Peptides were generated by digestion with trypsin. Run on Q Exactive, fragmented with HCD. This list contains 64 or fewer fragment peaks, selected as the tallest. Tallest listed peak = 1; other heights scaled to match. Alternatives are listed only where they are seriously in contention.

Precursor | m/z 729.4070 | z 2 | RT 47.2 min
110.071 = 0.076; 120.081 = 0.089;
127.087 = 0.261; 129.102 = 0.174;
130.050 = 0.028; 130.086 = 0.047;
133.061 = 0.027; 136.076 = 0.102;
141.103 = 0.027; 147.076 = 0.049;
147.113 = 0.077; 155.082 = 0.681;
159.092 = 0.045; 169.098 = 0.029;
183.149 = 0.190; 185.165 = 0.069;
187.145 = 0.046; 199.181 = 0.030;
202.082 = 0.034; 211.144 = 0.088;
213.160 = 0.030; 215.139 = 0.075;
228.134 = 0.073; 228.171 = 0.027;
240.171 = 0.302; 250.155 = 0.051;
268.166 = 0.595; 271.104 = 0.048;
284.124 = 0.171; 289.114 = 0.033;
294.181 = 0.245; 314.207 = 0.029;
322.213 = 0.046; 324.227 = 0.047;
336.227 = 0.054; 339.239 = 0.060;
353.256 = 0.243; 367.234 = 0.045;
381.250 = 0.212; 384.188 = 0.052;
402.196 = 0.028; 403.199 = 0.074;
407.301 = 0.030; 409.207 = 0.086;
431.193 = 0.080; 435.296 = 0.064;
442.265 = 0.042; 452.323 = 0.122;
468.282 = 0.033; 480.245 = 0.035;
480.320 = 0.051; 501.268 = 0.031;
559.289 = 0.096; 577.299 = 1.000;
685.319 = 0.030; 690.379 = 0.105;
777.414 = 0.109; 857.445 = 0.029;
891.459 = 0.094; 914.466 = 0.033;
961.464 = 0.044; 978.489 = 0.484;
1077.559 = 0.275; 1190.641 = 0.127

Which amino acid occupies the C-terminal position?
Lysine (K)

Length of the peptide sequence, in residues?
Number of residues: 14.

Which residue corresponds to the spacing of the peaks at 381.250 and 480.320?
The interval measures 99.070 and matches valine (V), residue mass 99.068.

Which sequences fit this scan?
GPILVSNSLPADFK (confident, 99%)

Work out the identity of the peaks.
y5 577.299, b2 155.082, b3 268.166, y9 978.489, a3 240.171, y10 1077.559, a2 127.087, y2 294.181, a4 353.256, b4 381.250, int. PI-CO 183.149, y1-H2O 129.102, int. PAD 284.124, y11 1190.641, a5 452.323, y7 777.414, y6 690.379, y5-H2O 559.289, y8 891.459, F immonium 120.081, int. PI 211.144, y3 409.207, int. PADF 431.193, y1 147.113, int. LV-CO 185.165, b3-H2O 250.155, b5 480.320, int. SNS-H2O 271.104, y1-NH3 130.086, int. PIL 324.227, y9-NH3 961.464, y4 480.245, int. SN 202.082, int. SNS 289.114, int. LV 213.160, int. PA 169.098, int. SNSL 402.196, int. PA-CO 141.103

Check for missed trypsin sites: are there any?
Missed sites: 0.

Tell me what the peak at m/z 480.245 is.
m/z 480.245 corresponds to y4, i.e. the last 4 residues (ADFK), charge 1+.

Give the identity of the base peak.
m/z 577.299 = y5; the last 5 residues (PADFK), charge 1+.